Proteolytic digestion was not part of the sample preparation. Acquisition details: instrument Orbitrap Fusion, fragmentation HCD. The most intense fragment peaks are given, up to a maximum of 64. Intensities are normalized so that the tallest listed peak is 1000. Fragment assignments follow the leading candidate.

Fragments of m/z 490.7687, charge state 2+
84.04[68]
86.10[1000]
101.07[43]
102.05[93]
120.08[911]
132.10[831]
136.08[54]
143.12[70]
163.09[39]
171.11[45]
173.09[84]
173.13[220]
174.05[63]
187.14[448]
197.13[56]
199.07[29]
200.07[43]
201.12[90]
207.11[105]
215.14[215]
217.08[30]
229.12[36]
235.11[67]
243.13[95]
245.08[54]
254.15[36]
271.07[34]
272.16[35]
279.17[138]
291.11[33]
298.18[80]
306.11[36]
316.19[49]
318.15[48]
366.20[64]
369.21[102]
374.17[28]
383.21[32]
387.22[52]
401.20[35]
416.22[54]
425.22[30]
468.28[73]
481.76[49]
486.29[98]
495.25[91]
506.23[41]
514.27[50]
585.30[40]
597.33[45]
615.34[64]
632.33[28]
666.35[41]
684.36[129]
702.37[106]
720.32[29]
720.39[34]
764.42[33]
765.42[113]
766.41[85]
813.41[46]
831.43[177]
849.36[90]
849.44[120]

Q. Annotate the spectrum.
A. y1 +L = 132.10 | y2 +F = 279.17 | y3 +S = 366.20 | y4 +E = 495.25 | b2 +TL = 215.14 | b3 +T = 316.19 | b4 +A = 387.22 | b5 +V = 486.29 | b6 +E = 615.34 | b7 +S = 702.37 | b8 +F = 849.44 | b2-18 = 197.13 | b3-18 = 298.18 | b4-18 = 369.21 | b5-18 = 468.28 | b6-18 = 597.33 | b7-18 = 684.36 | b8-18 = 831.43 | a2 = 187.14 | p-18^2+ = 481.76 | int(AV-28) = 143.12 | int(AV) = 171.11 | int(TA) = 173.09 | int(ES-18) = 199.07 | int(VE-28) = 201.12 | int(SF-28) = 207.11 | int(ES) = 217.08 | int(VE) = 229.12 | int(SF) = 235.11 | int(TAV-18) = 254.15 | int(TAV) = 272.16 | int(TAVE) = 401.20 | immonium E-18 = 84.04 | immonium L/I = 86.10 | immonium E = 102.05 | immonium F = 120.08

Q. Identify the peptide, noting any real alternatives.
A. {"TLTAVESFL": 0.99}

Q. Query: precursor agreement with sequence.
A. Theoretical m/z = 490.7686, thus error = +0.2 ppm.